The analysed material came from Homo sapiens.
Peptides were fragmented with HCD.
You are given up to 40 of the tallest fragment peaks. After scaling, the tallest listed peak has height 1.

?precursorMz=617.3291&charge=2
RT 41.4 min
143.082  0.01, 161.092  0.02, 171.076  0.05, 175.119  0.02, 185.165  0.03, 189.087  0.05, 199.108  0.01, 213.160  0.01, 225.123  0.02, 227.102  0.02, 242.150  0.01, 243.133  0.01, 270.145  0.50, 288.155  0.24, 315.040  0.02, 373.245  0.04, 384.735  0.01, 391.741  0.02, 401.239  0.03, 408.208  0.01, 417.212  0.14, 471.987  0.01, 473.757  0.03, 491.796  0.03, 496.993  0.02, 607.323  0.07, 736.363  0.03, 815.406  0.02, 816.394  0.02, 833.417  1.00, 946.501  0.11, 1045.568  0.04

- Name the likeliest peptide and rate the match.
  1. STVIPESTIMR - 0.99

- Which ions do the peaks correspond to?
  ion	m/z
y(1)+	175.119
y(5)+	607.323
y(6)+	736.363
y(7)+	833.417
y(7)++	417.212
y(8)+	946.501
y(8)++	473.757
y(9)+	1045.568
b(2)+	189.087
b(3)+	288.155
b(4)+	401.239
b(8)+	815.406
y(7)-NH3+	816.394
y(7)-H2O++	408.208
b(2)-H2O+	171.076
b(3)-H2O+	270.145
a(2)+	161.092
a(4)+	373.245
int VI-CO	185.165
int PE-CO	199.108
int VI	213.160
int PE	227.102

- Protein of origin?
  A-kinase anchor protein 9 (AKAP9, Q99996), residues 75 to 85.

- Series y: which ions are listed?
  y1, y5, y6, y7, y8 and y9.